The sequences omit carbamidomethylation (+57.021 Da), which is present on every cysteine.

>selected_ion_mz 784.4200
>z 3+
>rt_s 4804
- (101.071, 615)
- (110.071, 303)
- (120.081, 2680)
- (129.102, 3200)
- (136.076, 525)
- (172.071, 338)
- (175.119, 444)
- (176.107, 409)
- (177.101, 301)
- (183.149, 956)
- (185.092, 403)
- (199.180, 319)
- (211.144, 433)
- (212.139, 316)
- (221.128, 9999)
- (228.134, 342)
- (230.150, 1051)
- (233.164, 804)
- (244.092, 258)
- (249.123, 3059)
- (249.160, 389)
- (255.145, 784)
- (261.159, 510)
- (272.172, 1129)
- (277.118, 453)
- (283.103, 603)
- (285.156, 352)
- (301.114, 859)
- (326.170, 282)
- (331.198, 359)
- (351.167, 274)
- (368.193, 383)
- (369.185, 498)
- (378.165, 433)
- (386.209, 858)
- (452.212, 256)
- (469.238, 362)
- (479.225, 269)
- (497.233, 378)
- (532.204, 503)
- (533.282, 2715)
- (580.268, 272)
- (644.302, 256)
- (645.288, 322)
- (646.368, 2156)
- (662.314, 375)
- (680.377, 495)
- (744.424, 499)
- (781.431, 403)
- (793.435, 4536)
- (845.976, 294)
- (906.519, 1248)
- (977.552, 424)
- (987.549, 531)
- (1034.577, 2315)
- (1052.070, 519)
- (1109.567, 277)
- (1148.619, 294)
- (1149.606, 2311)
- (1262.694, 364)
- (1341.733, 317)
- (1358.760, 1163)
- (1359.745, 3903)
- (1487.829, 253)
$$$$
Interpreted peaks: 120.08 imm(F) | 172.07 int(GN) | 175.12 y1 | 183.15 int(PI-CO) | 211.14 int(PI) | 212.14 int(TK-H2O) | 221.13 a2 | 228.13 int(NL) | 230.15 int(TK) | 233.16 int(IF-CO) | 244.09 int(N[+0.9840]GA) | 249.12 b2 | 255.15 y2-NH3 | 261.16 int(IF) | 272.17 y2 | 277.12 int(FE) | 283.10 int(EGN-H2O) | 285.16 int(GNL) | 301.11 int(EGN) | 326.17 int(PIN[+0.9840]) | 331.20 int(TTK) | 369.19 y3-NH3 | 378.17 b3 | 532.20 b5-NH3 | 533.28 y4 | 644.30 b6-H2O | 645.29 b6-NH3 | 646.37 y5 | 662.31 b6 | 680.38 y12 2+ | 744.42 y13 2+ | 793.44 y6 | 906.52 y7 | 977.55 y8 | 987.55 y18 2+ | 1034.58 y9 | 1052.07 y19 2+ | 1149.61 y10 | 1262.69 y11 | 1359.75 y12 | 1487.83 y13
Assignment: TFEGNLTTKPIN[+0.9840]GAIFIFNPR
Assignment confidence: secure, 99%
PTMs: deamidation on N12 | Molecular formula: C109H167N27O31 | Calculated monoisotopic mass: 2350.2321 Da | Bond coverage: 15 of 20 | Source protein: Pre-mRNA-processing-splicing factor 8 (PRPF8, Q6P2Q9)

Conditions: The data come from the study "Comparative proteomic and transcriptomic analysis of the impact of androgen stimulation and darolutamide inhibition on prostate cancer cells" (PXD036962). In terms of species, the sample is from Homo sapiens. Enzyme used for proteolysis: trypsin. Mass spectrometer: Q Exactive Plus. Fragmentation method: HCD.